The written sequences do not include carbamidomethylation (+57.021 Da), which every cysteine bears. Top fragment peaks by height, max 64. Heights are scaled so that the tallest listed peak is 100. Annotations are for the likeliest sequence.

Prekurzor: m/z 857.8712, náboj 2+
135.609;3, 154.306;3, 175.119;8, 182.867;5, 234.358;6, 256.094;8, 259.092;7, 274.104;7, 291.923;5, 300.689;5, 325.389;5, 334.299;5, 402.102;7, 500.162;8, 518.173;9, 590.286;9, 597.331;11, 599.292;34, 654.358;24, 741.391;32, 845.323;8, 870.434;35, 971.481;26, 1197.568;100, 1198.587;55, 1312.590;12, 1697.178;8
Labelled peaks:
175.119 → y(1) +R
597.331 → y(5)
654.358 → y(6) +G
741.391 → y(7) +S
870.434 → y(8) +E
971.481 → y(9) +T
1197.568 → y(11) +PE
599.292 → y(11) 2+
274.104 → b(3) +GSE
518.173 → b(5) +ED
845.323 → b(8) +PET
590.286 → y(11)-H2O 2+
256.094 → b(3)-H2O
500.162 → b(5)-H2O
259.092 → int(EE)
Leading candidate: GSEEDPETESGPPVER - 0.99
Mods: none
Chemical formula: C69H107N19O32
Mass error: -3.0 ppm
Matched intensity: 73%
Backbone bonds with an ion: 8 of 15
Protein: Ceramide transfer protein (CERT1, Q9Y5P4)
Residues: 11-26
Neutral mass: 1713.728 Da
Order not shown by the fragments: G1-E3, E4-D5, P6-E7, P12-E15

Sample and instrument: The material is from Homo sapiens. Fragmentation = HCD.